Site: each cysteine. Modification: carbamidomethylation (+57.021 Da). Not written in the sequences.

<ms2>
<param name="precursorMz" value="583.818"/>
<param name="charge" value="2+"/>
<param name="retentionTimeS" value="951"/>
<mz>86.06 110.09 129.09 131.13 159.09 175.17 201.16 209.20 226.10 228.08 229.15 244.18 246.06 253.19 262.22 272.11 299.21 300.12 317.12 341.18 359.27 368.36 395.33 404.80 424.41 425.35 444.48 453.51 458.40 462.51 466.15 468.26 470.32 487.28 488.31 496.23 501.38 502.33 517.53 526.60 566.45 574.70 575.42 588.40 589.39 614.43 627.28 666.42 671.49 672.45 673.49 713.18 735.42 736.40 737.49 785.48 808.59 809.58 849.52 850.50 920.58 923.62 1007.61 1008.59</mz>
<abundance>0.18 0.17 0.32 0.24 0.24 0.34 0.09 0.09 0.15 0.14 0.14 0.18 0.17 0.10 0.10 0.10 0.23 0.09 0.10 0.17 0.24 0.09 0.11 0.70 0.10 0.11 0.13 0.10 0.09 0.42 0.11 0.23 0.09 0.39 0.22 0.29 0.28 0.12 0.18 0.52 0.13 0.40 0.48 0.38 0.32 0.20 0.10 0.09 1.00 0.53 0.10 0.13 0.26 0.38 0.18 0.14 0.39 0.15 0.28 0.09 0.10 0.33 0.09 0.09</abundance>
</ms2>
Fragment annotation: 671.49 -> y7, 404.80 -> y8^2, 672.45 -> y7 M+1, 526.60 -> y10^2, 462.51 -> y9^2, 574.70 -> p-H2O^2, 808.59 -> y8, 175.17 -> y1, 923.62 -> y9, 496.23 -> b4, 501.38 -> y5, 359.27 -> b3, 468.26 -> a4, 614.43 -> y6, 244.18 -> b2, 86.06 -> imm. L/I, 110.09 -> imm. H, 341.18 -> b3-H2O, 226.10 -> b2-H2O, 809.58 -> y8 M+1, 444.48 -> y4, 502.33 -> y5 M+1, 666.42 -> b6
Likeliest peptide: DKDHGLGVVAR
Probability: 0.99
Chemical formula: C49H83N17O16
Share of listed intensity explained: 51%
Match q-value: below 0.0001
From protein: WD domain, G-beta repeat-containing protein (TGME49_294250, A0A125YFJ0)
Organism: Toxoplasma gondii
Observed mass: 1165.621 Da
Order not shown by the fragments: V8-A10

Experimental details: The analysed material came from Toxoplasma gondii. Digestion was done with trypsin. Spectra from Orbitrap Eclipse. Fragments were measured at unit resolution, so match them within 0.5 m/z.